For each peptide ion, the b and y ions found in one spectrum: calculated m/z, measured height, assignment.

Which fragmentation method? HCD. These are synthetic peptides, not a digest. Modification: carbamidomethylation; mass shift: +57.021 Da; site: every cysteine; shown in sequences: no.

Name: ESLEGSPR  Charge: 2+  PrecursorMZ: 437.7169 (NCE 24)
175.119   0.02 y1
217.082   0.07 b2
272.172   0.17 y2
273.138   0.01 y5++
329.680   0.12 y6++
330.166   0.04 b3
359.204   0.09 y3
373.196   0.02 y7++
416.225   1.00 y4
459.209   0.01 b4
545.268   0.64 y5
658.352   0.21 y6
745.384   0.05 y7

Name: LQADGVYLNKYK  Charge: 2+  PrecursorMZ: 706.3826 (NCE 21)
147.113   0.09 y1
242.150   0.83 b2
310.176   0.14 y2
313.187   0.20 b3
428.214   0.34 b4
438.271   0.03 y3
485.235   0.03 b5
552.314   0.11 y4
584.304   0.18 b6
585.811   0.37 y10++
649.841   0.43 y11++
665.398   0.13 y5
747.367   0.07 b7
828.461   0.43 y6
860.451   0.05 b8
927.530   0.06 y7
984.551   0.52 y8
1099.578   0.36 y9
1102.589   0.07 b10
1170.615   1.00 y10
1265.652   0.11 b11

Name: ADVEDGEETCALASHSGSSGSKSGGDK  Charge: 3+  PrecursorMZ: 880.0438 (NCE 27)
147.113   0.02 y1
187.071   0.10 b2
286.140   0.31 b3
376.183   0.02 y4
415.182   0.16 b4
463.215   0.03 y5
527.244   0.03 y12++
530.209   0.14 b5
587.231   0.03 b6
591.310   0.01 y6
595.773   0.05 y13++
639.289   0.10 y14++
674.808   0.18 y15++
716.273   0.07 b7
731.350   0.08 y16++
735.363   0.02 y8
766.869   0.09 y17++
822.395   0.02 y9
845.316   0.04 b8
846.884   0.22 y18++
897.408   0.39 y19++
946.364   0.02 b9
961.929   0.48 y20++
966.449   0.05 y11
1026.450   0.18 y21++
1053.481   0.07 y12
1054.961   0.70 y22++
1112.475   1.00 y23++
1160.485   0.01 b24++
1176.996   0.57 y24++
1190.540   0.04 y13
1226.530   0.09 y25++
1277.572   0.04 y14
1290.515   0.01 b12
1348.609   0.04 y15

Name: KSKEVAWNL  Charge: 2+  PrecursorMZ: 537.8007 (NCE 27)
132.102   0.16 y1
216.134   0.05 b2
246.145   0.79 y2
344.229   0.06 b3
415.232   0.08 b7++
432.224   0.18 y3
472.253   0.91 b8++
503.261   0.08 y4
572.340   0.39 b5
602.330   0.03 y5
643.377   0.43 b6
829.457   1.00 b7
859.467   0.08 y7
943.500   0.23 b8
946.499   0.30 y8

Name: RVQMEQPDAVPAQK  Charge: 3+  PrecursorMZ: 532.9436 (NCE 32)
147.113   0.06 y1
222.134   0.05 y4++
256.177   0.03 b2
258.142   0.07 b4++
275.171   0.06 y2
322.663   0.05 b5++
346.208   0.05 y3
384.235   0.37 b3
413.227   0.33 y8++
443.261   1.00 y4
515.276   0.39 b4
542.330   0.10 y5
613.367   0.18 y6
644.318   0.64 b5
728.394   0.17 y7
772.377   0.53 b6
825.446   0.42 y8
984.457   0.03 b8
1055.494   0.04 b9

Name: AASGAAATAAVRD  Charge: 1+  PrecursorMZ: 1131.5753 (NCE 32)
143.081   0.04 b2
287.135   0.17 b4
290.146   0.12 y2
358.172   0.31 b5
389.214   0.13 y3
429.209   0.46 b6
460.251   0.19 y4
500.246   0.35 b7
531.289   0.23 y5
601.294   0.35 b8
632.336   0.12 y6
672.331   0.33 b9
703.373   0.10 y7
743.368   0.33 b10
774.410   0.12 y8
842.437   0.12 b11
845.448   0.12 y9
902.469   0.12 y10
989.501   0.10 y11
998.538   1.00 b12

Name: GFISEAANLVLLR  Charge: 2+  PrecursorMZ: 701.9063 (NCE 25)
175.119   0.15 y1
205.097   0.24 b2
288.203   0.16 y2
318.181   0.23 b3
401.287   0.34 y3
405.213   0.12 b4
499.803   0.01 y9++
500.355   0.23 y4
534.256   0.05 b5
543.319   0.05 y10++
599.861   0.15 y11++
605.293   0.06 b6
613.440   0.12 y5
676.330   0.05 b7
727.482   0.31 y6
790.373   0.02 b8
798.520   0.50 y7
869.557   0.66 y8
903.457   0.07 b9
998.599   0.37 y9
1002.525   0.05 b10
1085.631   1.00 y10
1115.609   0.03 b11
1198.715   0.09 y11
1228.694   0.01 b12

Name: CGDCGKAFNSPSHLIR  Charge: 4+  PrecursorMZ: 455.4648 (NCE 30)
175.119   0.35 y1
218.059   0.15 b2
269.677   0.48 y4++
288.203   0.33 y2
313.193   0.08 y5++
333.086   0.32 b3
361.719   0.71 y6++
401.287   0.67 y3
405.235   0.41 y7++
442.914   0.18 y12+++
462.257   0.40 y8++
493.117   0.06 b4
496.258   0.41 y13+++
534.600   0.38 y14+++
535.791   0.16 y9++
538.346   0.44 y4
550.138   0.05 b5
553.607   0.48 y15+++
571.309   0.41 y10++
625.378   0.62 y5
663.867   0.17 y12++
722.431   1.00 y6
809.463   0.19 y7
923.506   0.15 y8

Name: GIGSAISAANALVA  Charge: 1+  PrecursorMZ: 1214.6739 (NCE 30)
171.113   0.02 b2
228.134   0.02 b3
315.166   0.03 b4
386.203   0.29 b5
499.287   0.13 b6
586.320   0.05 b7
629.362   0.08 y7
657.357   0.23 b8
728.394   0.19 b9
842.437   0.31 b10
913.474   1.00 b11
1026.558   0.24 b12
1125.626   0.06 b13

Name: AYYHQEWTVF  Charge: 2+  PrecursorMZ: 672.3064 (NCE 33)
166.086   1.00 y1
235.108   0.10 b2
265.155   0.41 y2
396.669   0.03 b6++
398.171   0.03 b3
489.709   0.05 b7++
535.230   0.50 b4
540.233   0.10 b8++
663.289   0.65 b5
792.331   0.93 b6
978.410   0.34 b7
1079.458   0.31 b8
1178.526   0.04 b9

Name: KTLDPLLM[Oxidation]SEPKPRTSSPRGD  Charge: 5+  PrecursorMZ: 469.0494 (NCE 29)
134.045   0.05 y1
229.634   0.01 b4++
230.150   0.02 b2
278.160   0.02 b5++
343.234   0.07 b3
399.883   0.09 y11+++
458.261   0.40 b4
464.762   0.02 b8++
471.908   0.04 y13+++
486.746   0.12 y9++
520.919   0.41 y14+++
550.794   0.02 y10++
555.314   0.31 b5
558.614   1.00 y15+++
575.319   0.02 b15+++
596.309   0.12 y16+++
599.320   0.56 y11++
628.660   0.11 y17+++
663.842   0.09 y12++
668.398   0.13 b6
707.358   0.62 y13++
780.875   0.14 y14++
837.417   0.02 y15++

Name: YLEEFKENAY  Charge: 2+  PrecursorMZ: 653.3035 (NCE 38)
182.081   1.00 y1
253.118   0.27 y2
277.155   0.98 b2
367.161   0.06 y3
406.197   0.12 b3
496.204   0.03 y4
535.240   0.16 b4
624.299   0.51 y5
682.308   0.04 b5
771.367   0.29 y6
900.410   0.15 y7
939.446   0.09 b7
1029.452   0.17 y8
1053.489   0.03 b8
1142.536   0.04 y9

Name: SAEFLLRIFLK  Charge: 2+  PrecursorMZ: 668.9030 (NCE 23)
147.113   1.00 y1
159.076   0.08 b2
260.197   0.55 y2
288.119   0.19 b3
407.265   0.34 y3
435.187   0.34 b4
525.347   0.61 y8++
539.308   0.12 b9++
548.271   0.11 b5
589.868   0.58 y9++
595.850   0.39 b10++
625.387   0.11 y10++
676.450   0.18 y5
789.535   0.42 y6
817.457   0.12 b7
902.619   0.11 y7
930.541   0.50 b8
1049.687   0.14 y8
1077.609   0.83 b9
1190.693   0.87 b10